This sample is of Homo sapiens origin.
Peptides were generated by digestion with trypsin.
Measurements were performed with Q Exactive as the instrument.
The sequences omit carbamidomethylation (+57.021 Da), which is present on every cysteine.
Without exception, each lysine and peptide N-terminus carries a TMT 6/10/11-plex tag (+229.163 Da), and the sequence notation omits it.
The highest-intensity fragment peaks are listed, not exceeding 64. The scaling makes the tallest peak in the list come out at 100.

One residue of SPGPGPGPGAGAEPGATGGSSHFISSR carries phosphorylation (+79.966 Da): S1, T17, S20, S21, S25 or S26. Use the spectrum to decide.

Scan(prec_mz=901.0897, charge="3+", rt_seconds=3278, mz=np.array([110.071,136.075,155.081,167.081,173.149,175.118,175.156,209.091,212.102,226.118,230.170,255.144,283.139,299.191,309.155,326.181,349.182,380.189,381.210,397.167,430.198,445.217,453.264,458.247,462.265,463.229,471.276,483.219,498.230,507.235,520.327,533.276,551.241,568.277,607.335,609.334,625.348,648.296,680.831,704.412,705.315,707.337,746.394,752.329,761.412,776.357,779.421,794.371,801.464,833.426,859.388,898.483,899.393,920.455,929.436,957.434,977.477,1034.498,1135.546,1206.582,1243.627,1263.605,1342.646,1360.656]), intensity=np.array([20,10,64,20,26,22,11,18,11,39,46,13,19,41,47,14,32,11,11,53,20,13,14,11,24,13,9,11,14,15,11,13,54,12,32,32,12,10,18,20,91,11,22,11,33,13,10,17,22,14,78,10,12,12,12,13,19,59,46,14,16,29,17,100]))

Modification site S1, peptide S(+79.97)PGPGPGPGAGAEPGATGGSSHFISSR. With the modification on S1 there is a fit to b5 at 705.315, b7 at 859.388 and y14 at 1360.656; with it on T17 there is not. There is a fit between b5 at 705.315, b7 at 859.388 and y14 at 1360.656 and S1, and none between b5 at 705.315, b7 at 859.388 and y14 at 1360.656 and S20. A modification at S1 accounts for b5 at 705.315, b7 at 859.388 and y14 at 1360.656, whereas one at S21 does not.

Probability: 99%
Marked peaks:
y14	1360.656
b5	705.315
b7	859.388
internal-PG	155.081
y10	1034.498
b3	551.241
b1	397.167
internal-PGPG	309.155
y11	1135.546
cleaved tag	230.170
internal-PGA	226.118
b7-H3PO4	761.412
y5	609.334
y3	349.182
b5-H3PO4	607.335
y13	1263.605
y4	462.265
y6	746.394
y1	175.118
imm(H)	110.071
internal-GPGA	283.139
y9	977.477
y14²⁺	680.831
y14-H2O	1342.646
b13-H3PO4	1243.627
y7	833.426
y12	1206.582
b3-H3PO4	453.264
internal-PGPGPG	463.229
y11²⁺	568.277
y8	920.455
internal-GPG	212.102
internal-PGAGAE	483.219
internal-PGPGA	380.189
b4	648.296